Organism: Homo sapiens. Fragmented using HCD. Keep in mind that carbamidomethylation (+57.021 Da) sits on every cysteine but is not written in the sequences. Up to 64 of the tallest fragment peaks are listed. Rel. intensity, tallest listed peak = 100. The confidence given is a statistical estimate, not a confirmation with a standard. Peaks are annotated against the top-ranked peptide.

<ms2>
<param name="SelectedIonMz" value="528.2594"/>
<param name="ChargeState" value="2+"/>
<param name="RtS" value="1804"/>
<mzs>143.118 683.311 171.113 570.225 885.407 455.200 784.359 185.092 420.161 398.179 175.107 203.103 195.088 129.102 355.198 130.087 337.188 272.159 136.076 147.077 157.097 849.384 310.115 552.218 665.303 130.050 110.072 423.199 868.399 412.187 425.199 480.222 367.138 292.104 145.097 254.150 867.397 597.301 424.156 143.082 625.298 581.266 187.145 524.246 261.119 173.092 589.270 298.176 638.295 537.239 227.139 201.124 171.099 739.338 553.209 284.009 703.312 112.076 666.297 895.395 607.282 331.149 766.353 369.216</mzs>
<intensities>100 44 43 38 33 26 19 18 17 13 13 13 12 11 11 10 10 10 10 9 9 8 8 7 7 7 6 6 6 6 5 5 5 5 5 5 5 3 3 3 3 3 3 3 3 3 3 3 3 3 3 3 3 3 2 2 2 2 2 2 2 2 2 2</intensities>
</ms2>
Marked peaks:
147.077  y1
261.119  y3
398.179  y4
455.200  y5
570.225  y6
683.311  y7
784.359  y8
885.407  y9
171.113  b2
272.159  b3
130.050  y1-NH3
552.218  y6-H2O
665.303  y7-H2O
766.353  y8-H2O
867.397  y9-H2O
254.150  b3-H2O
355.198  b4-H2O
143.118  a2
175.107  internal TT-CO
185.092  internal TT-H2O
195.088  internal GH
201.124  internal VT
203.103  internal TT
310.115  internal DGH
367.138  internal DGHG
423.199  internal LDGH
110.072  immonium H
Rank 1: AVTTLDGHGGQ, 99%
PTMs: none
Molecular formula: C43H70N14O17
Calculated monoisotopic mass: 1054.5043 Da
Bond coverage: 8 of 10
Source protein: Guanine nucleotide-binding protein subunit beta-like protein 1 (GNB1L, Q9BYB4)
Location: 59-69
Stretches of unproven order: A1-V2